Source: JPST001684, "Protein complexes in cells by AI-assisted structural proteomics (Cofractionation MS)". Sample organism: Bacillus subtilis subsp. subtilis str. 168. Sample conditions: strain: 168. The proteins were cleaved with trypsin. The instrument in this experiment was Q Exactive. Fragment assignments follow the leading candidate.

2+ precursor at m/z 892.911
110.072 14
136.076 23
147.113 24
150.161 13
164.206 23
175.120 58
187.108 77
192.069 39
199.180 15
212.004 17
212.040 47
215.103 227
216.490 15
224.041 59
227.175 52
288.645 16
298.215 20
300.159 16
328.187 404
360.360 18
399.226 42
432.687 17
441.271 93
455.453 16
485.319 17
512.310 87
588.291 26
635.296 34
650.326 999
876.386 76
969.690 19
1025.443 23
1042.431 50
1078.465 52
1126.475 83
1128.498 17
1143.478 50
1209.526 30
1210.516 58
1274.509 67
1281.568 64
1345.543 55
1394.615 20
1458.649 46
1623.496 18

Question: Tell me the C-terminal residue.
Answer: Arginine, R.

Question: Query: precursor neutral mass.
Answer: The value is 1783.807 Da, the product of (m/z − 1.00728) and 2.

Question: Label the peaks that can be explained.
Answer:
| m/z | ion |
|---|---|
| 175.120 | y1 +R |
| 635.296 | y5 |
| 1025.443 | y9 |
| 1126.475 | y10 +T |
| 215.103 | b2 +DV |
| 328.187 | b3 +I |
| 441.271 | b4 +L |
| 512.310 | b5 +A |
| 1209.526 | y11-CH4SO |
| 187.108 | a2 |
| 298.215 | ILA internal |

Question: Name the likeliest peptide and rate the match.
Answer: DVILAM(ox)TSSTDSQMNR
Confidence: 0.99

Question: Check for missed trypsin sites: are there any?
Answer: Zero.

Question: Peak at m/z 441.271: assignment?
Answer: For m/z 441.271, the assignment is b4: the first 4 residues (DVIL), charge 1+.